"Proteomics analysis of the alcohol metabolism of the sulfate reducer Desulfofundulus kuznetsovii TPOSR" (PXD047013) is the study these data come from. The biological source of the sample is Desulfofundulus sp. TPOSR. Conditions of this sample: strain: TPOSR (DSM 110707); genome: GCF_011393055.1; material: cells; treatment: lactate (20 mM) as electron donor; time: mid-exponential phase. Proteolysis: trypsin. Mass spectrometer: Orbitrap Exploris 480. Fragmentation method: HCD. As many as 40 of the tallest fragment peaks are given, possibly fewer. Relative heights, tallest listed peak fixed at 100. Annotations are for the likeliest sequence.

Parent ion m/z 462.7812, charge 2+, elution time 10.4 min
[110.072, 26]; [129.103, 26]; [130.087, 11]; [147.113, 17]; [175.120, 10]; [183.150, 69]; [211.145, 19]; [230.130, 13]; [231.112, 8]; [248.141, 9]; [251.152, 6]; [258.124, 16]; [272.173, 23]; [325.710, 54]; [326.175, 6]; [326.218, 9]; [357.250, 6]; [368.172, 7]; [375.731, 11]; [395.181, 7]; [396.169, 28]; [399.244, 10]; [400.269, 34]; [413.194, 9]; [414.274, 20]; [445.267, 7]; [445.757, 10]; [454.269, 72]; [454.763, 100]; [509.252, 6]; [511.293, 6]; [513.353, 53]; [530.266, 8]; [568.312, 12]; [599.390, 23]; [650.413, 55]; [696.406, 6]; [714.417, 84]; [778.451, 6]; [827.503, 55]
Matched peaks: [(147.113, "y1"), (357.250, "y3"), (414.274, "y4"), (599.390, "y6"), (714.417, "y7"), (827.503, "y8"), (211.145, "b2"), (326.175, "b3"), (511.293, "b5"), (568.312, "b6"), (778.451, "b8"), (129.103, "y1-H2O"), (130.087, "y1-NH3"), (696.406, "y7-H2O"), (183.150, "a2"), (454.269, "p-NH3++")]
Assignment: PIDGKGPIK (prob. 0.50); alternatively PLDGKGPIK (prob. 0.50)
I/L variants: identical fragment masses.